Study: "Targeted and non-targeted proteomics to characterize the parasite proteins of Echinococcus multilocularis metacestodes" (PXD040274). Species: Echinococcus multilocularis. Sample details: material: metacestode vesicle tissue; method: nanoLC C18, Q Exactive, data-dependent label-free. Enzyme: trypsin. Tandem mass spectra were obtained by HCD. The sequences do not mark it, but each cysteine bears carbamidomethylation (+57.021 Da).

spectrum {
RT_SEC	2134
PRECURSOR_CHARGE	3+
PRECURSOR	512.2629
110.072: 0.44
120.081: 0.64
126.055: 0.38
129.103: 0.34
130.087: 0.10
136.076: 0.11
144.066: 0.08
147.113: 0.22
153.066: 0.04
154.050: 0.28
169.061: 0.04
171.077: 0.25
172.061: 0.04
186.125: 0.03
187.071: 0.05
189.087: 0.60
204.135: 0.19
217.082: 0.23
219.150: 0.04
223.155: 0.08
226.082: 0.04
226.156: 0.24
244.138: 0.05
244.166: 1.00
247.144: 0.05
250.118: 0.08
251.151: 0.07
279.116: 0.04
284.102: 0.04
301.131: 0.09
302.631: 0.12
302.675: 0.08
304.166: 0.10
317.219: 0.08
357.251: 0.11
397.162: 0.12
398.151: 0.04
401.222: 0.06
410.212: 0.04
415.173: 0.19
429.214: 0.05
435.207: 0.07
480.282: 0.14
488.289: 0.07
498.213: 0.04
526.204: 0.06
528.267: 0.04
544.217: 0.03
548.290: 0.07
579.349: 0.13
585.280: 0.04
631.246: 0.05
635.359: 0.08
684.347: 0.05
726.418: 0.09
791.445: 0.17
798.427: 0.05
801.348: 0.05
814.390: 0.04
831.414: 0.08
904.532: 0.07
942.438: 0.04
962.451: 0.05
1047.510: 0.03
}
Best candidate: SENYHIGVFMLPK
Assignment confidence: 0.99
Elemental formula: C71H107N17O19S
Calculated monoisotopic mass: 1533.7650 Da
Error: +1.2 ppm
Share of listed intensity explained: 63%
Cleavages seen: 9 of 12
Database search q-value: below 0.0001
From protein: Adenosylhomocysteinase (EmuJ_000076900, A0A087VXV3)
Residues: 374-386
Species: Echinococcus multilocularis
Measured neutral mass: 1533.767 Da
Peak identities: [(110.072, "immonium H"), (120.081, "immonium F"), (129.103, "y(1)-H2O"), (130.087, "y(1)-NH3"), (136.076, "immonium Y"), (147.113, "y(1)"), (189.087, "a(2)"), (217.082, "b(2)"), (219.150, "internal-VF-CO"), (223.155, "internal-HI-CO"), (226.156, "y(2)-H2O"), (244.166, "y(2)"), (247.144, "internal-VF"), (251.151, "internal-HI"), (279.116, "internal-FM"), (301.131, "internal-YH"), (304.166, "internal-GVF"), (357.251, "y(3)"), (415.173, "internal-NYH"), (435.207, "internal-GVFM"), (488.289, "y(4)"), (544.217, "internal-ENYH"), (631.246, "b(5)"), (635.359, "y(5)"), (791.445, "y(7)"), (801.348, "b(7)"), (904.532, "y(8)")]